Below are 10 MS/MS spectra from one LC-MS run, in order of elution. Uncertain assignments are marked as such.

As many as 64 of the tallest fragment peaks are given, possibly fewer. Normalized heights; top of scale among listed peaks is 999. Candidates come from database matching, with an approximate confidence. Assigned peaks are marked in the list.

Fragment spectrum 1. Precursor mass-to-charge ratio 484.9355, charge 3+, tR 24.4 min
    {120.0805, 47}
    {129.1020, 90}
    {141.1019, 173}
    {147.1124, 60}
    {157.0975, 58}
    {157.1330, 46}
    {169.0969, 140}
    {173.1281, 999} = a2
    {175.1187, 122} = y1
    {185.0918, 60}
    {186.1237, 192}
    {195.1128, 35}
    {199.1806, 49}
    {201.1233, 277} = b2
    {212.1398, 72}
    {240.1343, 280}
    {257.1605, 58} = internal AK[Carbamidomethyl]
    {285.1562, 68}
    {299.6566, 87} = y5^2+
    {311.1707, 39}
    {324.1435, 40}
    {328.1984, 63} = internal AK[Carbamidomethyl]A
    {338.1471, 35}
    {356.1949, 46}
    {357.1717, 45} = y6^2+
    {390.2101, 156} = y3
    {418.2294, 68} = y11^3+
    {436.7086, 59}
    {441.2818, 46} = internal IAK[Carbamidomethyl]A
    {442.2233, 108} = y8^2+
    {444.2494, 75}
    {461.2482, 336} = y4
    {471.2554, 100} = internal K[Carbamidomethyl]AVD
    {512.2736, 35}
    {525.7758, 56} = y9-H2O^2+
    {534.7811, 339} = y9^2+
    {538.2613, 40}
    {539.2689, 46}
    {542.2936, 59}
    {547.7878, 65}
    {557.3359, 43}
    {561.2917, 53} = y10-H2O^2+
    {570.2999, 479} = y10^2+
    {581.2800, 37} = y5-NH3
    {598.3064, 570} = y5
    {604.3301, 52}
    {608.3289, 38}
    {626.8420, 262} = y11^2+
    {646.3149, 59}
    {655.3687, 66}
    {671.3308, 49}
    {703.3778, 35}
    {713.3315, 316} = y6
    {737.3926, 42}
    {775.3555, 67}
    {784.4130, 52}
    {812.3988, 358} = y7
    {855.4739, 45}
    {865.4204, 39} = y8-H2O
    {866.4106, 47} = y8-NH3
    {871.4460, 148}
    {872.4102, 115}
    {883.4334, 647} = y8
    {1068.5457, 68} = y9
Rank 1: SLIAK[Carbamidomethyl]AVDHATNR
Posterior probability: 90%

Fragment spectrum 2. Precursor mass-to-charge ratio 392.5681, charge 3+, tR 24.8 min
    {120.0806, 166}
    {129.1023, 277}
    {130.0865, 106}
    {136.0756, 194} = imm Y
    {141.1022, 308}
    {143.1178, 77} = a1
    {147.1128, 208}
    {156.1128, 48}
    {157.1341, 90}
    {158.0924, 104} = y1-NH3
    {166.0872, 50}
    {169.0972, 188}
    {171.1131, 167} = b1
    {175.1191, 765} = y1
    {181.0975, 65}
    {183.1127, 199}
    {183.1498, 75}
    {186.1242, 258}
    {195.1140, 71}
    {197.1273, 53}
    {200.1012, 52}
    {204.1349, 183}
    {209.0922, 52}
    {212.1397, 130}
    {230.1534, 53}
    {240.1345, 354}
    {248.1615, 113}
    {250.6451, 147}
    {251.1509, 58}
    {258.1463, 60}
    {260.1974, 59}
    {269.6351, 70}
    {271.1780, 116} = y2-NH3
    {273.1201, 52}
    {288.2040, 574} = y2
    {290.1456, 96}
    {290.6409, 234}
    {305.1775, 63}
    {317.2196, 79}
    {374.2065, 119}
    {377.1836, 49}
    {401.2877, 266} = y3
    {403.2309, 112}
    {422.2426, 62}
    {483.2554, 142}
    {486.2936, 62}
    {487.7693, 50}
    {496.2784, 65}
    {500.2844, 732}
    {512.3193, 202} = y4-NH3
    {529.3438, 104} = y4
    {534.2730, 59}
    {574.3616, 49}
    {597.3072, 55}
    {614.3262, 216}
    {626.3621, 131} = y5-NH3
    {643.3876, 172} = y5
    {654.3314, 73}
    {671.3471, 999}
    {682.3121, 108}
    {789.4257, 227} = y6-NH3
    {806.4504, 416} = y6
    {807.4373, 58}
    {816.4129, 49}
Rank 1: [Carbamidomethyl]-LAKYNQILR
Posterior probability: 40%
Alternative assignments: LAK[Carbamidomethyl]YNQILR (confidence 35%)

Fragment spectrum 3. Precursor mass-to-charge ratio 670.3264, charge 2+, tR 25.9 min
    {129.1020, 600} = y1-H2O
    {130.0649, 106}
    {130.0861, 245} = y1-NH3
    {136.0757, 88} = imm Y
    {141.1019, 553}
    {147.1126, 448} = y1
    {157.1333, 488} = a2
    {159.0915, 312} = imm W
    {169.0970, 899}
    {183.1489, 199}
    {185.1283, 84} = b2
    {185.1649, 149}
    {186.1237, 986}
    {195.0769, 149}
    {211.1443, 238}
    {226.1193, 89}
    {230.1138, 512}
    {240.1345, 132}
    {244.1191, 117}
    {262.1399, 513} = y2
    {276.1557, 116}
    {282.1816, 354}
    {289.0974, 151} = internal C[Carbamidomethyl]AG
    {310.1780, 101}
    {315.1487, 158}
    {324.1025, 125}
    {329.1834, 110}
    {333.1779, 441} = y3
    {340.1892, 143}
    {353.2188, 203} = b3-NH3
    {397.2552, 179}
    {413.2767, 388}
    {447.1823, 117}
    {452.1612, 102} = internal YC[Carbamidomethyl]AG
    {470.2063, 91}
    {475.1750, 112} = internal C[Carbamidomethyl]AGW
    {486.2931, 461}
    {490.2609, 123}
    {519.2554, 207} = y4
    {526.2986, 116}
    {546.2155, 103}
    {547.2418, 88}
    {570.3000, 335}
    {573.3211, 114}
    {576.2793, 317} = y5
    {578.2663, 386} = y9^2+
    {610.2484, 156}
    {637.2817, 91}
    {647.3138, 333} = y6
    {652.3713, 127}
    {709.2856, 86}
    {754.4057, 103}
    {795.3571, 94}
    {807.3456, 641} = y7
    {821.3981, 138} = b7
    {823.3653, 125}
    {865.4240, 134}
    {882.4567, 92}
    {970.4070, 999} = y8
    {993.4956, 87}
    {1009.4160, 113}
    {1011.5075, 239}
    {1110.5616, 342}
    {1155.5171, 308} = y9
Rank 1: ALK[Carbamidomethyl]YC[Carbamidomethyl]AGWADK
Posterior probability: 90%

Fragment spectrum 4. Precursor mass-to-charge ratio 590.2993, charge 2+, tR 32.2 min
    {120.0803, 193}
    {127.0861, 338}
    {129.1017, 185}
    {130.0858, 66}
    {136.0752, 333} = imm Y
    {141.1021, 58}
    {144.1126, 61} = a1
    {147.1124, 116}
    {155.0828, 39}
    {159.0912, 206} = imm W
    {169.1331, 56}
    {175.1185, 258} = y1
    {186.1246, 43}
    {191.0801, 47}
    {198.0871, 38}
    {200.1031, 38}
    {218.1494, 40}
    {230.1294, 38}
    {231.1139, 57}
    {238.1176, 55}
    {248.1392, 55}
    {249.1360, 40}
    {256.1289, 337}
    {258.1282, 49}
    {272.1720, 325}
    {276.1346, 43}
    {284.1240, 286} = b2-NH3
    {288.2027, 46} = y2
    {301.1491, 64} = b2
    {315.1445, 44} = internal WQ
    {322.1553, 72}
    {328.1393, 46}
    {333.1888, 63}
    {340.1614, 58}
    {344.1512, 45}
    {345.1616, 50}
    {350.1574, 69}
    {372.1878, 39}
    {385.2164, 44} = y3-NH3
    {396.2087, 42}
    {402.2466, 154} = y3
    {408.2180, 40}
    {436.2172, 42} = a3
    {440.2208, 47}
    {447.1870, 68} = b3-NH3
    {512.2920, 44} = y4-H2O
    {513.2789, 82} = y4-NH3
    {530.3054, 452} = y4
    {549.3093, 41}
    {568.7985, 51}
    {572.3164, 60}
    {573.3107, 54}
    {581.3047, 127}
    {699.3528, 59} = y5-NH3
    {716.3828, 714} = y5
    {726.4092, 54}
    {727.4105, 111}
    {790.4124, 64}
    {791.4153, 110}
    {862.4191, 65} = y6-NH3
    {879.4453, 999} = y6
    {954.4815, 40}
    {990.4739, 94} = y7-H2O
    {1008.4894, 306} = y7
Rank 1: K[Carbamyl]EYWQNLR
Posterior probability: 75%
Alternative assignments: [Carbamyl]-KEYWQNLR (confidence 15%)

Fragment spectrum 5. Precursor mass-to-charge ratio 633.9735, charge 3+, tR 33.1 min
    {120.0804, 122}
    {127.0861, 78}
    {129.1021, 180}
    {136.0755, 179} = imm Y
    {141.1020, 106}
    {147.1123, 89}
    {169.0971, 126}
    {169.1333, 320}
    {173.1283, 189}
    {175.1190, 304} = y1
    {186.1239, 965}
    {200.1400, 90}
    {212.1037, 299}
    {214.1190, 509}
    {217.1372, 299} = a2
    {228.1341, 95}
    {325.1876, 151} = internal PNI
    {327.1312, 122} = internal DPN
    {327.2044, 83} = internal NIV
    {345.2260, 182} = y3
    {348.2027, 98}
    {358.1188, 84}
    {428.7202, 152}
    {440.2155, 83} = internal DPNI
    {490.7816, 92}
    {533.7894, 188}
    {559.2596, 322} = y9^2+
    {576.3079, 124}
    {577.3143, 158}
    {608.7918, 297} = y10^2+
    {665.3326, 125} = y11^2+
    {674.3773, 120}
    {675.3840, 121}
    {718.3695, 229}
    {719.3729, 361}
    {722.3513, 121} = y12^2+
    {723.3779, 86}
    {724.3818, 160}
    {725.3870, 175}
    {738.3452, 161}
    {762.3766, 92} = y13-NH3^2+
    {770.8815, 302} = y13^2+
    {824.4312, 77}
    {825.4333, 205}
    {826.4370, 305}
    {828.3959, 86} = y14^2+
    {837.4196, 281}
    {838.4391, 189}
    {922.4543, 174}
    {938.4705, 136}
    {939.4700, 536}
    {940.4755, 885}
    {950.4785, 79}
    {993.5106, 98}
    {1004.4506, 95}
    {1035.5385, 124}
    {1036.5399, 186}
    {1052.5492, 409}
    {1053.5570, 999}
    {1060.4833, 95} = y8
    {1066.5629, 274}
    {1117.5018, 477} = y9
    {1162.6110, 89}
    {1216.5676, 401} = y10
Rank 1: IMDPNIVGNEH[Carbamidomethyl]YDVAR
Posterior probability: 55%
Alternative assignments: IMDPNIVGNE[Carbamidomethyl]HYDVAR (confidence 10%); IMDPNIVGNEHYD[Carbamidomethyl]VAR (confidence 5%)

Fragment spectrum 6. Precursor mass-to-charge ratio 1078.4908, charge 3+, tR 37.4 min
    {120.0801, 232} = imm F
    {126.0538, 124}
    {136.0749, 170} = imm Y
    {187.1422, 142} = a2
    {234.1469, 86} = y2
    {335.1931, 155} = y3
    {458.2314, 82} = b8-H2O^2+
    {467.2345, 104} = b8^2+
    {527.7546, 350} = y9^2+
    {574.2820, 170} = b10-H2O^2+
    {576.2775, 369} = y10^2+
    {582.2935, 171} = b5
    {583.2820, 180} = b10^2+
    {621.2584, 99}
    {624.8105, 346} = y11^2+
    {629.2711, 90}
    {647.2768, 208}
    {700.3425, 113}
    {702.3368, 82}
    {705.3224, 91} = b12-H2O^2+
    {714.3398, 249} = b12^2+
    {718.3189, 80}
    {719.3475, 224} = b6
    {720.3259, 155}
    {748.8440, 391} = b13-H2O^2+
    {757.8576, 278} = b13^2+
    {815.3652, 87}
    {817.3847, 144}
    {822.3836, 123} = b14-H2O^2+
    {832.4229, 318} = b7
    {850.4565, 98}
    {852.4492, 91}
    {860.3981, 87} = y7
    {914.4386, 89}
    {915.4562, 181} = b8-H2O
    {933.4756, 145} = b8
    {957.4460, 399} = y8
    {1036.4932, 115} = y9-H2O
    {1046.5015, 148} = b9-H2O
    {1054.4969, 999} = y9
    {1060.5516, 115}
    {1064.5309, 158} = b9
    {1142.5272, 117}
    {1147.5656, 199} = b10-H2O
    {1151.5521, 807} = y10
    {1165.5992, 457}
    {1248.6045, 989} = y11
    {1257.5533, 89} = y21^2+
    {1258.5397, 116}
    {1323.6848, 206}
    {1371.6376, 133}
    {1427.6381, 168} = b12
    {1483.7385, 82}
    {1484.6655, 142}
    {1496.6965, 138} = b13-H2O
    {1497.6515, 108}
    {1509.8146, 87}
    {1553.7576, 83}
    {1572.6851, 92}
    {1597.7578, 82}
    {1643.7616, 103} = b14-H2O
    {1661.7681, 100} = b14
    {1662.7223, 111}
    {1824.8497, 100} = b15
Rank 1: TLTHEHLTMTFDSFYC[Carbamidomethyl]PPPPC[Carbamidomethyl]HEVTSK isolated at M+1
Posterior probability: 99%

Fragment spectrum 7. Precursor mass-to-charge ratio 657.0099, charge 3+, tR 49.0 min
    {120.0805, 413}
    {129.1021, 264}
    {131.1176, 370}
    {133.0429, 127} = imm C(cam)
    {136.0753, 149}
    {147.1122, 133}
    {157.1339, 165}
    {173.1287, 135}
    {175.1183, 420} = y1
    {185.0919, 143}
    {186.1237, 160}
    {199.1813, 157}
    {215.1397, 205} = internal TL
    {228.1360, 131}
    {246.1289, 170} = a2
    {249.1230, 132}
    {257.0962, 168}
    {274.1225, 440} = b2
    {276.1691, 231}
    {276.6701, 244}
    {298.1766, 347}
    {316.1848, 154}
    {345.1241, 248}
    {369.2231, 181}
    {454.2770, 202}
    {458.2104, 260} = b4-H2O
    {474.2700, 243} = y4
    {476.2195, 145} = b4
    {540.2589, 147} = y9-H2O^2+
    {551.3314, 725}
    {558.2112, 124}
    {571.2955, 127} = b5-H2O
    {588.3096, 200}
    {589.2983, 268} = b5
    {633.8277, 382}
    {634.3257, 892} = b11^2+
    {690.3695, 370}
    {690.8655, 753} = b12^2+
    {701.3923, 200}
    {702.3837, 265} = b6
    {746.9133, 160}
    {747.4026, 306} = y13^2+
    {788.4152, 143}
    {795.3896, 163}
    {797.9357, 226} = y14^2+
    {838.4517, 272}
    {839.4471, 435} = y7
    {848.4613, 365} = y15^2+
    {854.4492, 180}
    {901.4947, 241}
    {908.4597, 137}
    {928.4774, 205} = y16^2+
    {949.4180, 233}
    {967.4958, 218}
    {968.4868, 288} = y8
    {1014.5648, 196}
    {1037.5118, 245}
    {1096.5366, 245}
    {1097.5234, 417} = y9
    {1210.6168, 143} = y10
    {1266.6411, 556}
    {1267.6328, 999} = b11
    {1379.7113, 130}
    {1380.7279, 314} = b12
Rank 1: IC[Carbamidomethyl]TTLIGLEEHLN[Deamidated]ALDR
Posterior probability: 50%

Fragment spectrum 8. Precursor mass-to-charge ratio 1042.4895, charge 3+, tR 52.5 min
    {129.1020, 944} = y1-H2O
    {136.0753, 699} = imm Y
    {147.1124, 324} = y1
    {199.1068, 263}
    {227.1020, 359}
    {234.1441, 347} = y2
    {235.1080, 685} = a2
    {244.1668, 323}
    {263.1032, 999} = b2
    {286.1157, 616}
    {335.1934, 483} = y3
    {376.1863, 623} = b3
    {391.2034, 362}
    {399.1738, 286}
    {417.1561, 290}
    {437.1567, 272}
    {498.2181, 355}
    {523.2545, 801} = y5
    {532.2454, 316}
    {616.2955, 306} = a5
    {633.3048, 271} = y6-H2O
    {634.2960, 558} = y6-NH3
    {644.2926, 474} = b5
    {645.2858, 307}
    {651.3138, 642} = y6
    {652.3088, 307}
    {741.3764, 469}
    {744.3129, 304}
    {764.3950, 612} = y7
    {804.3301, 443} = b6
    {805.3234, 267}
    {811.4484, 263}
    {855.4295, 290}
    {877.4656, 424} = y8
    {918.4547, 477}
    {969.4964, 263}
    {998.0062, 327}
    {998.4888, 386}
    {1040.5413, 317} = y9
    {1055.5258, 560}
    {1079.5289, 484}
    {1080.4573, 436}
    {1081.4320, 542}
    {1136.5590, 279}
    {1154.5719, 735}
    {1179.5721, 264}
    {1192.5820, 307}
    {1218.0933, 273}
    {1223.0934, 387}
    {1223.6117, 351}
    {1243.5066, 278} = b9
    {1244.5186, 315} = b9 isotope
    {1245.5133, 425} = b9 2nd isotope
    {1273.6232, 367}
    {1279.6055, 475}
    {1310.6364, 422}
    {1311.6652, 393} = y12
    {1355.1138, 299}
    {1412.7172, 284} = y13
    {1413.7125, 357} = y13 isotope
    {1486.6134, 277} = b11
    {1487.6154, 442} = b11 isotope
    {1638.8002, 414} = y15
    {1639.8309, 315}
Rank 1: DFIMHC[Carbamidomethyl]FEYKDPETGVN[Deamidated]YLIQGMTSK isolated at M+1
Posterior probability: 60%
Alternative assignments: DFIMHC[Carbamidomethyl]FEYKDPETGVNYLIQGMTSK isolated at M+2 (confidence 30%)

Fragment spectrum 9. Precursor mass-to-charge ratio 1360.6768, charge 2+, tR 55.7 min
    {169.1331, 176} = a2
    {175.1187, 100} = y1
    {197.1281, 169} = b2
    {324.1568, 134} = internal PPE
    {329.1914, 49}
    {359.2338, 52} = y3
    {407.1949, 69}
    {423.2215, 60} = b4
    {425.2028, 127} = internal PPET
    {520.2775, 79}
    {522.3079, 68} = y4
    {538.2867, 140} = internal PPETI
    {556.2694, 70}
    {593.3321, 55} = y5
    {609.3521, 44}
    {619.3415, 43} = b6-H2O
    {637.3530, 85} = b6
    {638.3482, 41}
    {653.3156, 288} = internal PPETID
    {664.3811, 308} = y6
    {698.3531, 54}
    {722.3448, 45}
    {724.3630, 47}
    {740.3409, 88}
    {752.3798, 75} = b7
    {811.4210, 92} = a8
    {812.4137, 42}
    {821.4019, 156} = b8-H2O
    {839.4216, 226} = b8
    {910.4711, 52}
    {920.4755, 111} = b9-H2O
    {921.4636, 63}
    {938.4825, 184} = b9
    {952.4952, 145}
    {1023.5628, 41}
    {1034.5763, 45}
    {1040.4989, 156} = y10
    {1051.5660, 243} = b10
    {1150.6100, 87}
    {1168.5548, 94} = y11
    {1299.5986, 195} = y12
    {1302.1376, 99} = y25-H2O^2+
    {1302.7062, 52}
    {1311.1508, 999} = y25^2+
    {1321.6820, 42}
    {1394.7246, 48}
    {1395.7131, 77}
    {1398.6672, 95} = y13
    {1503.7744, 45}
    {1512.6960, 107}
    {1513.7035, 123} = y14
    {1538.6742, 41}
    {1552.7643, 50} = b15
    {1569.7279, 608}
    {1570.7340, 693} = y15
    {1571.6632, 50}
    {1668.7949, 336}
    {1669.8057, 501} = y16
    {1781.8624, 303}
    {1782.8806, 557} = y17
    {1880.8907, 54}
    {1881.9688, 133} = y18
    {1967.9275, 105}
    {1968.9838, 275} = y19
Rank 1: VPPETIDSVIVGN[Deamidated]VMQSSSDAAYLAR
Posterior probability: 90%

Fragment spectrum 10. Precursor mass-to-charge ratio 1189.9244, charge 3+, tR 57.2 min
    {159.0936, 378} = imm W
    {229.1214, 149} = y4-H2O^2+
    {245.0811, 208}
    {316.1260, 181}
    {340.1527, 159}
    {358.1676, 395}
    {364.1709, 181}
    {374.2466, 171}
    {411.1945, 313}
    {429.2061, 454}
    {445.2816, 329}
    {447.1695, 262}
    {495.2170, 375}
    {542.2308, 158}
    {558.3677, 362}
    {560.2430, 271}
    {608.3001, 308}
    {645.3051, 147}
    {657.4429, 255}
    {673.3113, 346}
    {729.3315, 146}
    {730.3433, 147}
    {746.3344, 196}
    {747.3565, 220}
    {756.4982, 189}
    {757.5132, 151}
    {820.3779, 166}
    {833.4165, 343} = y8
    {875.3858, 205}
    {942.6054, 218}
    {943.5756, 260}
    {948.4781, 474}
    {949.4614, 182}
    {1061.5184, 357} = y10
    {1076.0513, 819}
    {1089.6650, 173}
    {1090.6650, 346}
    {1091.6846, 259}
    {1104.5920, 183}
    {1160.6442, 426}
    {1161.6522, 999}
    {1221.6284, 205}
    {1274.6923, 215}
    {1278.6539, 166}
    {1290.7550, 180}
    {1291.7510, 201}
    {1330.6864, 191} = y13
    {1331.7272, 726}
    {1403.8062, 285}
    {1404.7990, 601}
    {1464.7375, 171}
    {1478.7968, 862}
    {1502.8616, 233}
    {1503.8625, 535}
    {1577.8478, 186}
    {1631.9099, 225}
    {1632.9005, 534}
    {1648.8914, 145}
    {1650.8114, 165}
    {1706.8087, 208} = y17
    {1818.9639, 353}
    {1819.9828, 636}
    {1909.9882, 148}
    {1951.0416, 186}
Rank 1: GATWVALHNGGGVGWGEVIN[Deamidated]GGFGLVLDGTAEAEQK
Posterior probability: 50%
Alternative assignments: GATWVALHN[Deamidated]GGGVGWGEVINGGFGLVLDGTAEAEQK (confidence 10%)

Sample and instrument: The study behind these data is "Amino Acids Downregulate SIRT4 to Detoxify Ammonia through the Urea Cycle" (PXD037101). The sample comes from Mus musculus. Conditions of this sample: material: liver; extract: carbamyl-lysine peptide immunoenrichment. Proteolysis: trypsin. Precursors were fragmented using HCD; instrument: Orbitrap Fusion Lumos.